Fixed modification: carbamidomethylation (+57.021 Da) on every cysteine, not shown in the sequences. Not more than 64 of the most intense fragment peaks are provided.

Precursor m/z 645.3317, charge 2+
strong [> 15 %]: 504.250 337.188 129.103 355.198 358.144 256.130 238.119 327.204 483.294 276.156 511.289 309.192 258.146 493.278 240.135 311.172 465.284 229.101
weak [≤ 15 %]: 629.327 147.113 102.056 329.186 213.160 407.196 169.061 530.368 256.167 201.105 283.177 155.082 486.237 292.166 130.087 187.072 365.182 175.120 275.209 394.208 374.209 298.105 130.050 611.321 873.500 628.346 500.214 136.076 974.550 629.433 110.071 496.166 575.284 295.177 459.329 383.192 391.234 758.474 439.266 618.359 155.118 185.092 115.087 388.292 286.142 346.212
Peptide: EGETDEVAALKK (confidence 90%)
Modified residues: none; Chemical formula: C54H92N14O22; Calculated monoisotopic mass: 1288.6511 Da; Precursor error: -1.7 ppm; Bonds covered: 10 of 11
Matched peaks: {"y1-H2O": 129.10, "y1": 147.11, "a1": 102.06, "b2-H2O": 169.06, "y5": 530.37, "y1-NH3": 130.09, "b2": 187.07, "y2": 275.21, "b3-H2O": 298.11, "y8": 873.50, "y9": 974.55, "y6": 629.43, "y4": 459.33, "y7": 758.47, "y3": 388.29}

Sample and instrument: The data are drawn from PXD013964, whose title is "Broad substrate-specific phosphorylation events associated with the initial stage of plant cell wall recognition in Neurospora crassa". Organism of origin: Neurospora crassa. The sample: strain: FGSC 2489; genotype: wild type; medium: Vogel's salts, pre-grown on 2% sucrose; treatment: cellobiose; dose: 0.5%; time: 2 minute. Proteolysis was carried out with trypsin. The spectra were recorded on Q Exactive.